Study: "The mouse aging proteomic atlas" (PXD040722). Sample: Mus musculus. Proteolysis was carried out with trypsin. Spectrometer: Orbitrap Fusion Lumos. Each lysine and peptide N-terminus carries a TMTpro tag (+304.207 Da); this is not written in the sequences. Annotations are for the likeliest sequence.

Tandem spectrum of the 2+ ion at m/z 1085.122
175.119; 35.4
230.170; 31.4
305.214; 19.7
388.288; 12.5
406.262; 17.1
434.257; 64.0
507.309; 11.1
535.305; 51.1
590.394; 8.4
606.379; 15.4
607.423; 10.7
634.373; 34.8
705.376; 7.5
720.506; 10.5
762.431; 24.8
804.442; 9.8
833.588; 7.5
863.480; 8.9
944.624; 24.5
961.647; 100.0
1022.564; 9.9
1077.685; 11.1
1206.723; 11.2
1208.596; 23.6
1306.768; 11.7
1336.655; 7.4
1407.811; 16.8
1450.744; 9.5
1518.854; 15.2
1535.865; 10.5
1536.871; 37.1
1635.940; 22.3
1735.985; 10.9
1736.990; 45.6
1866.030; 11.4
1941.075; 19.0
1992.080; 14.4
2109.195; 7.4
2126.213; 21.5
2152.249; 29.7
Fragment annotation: y1 175.119; y2 607.423; y3 720.506; y4 833.588; y5 961.647; y8 1306.768; y9 1407.811; y10 1535.865; y12 1735.985; b1 434.257; b2 535.305; b3 634.373; b4 762.431; b5 863.480; b8 1208.596; b9 1336.655; y2-NH3 590.394; y5-NH3 944.624; y10-NH3 1518.854; a1 406.262; a2 507.309; a3 606.379; whole tag 305.214
Best candidate: ETVQTTEDQILKR
Reliability: 0.99
Calculated mass: 2168.2298 Da | Intensity explained: 63% | Bonds covered: 10 of 12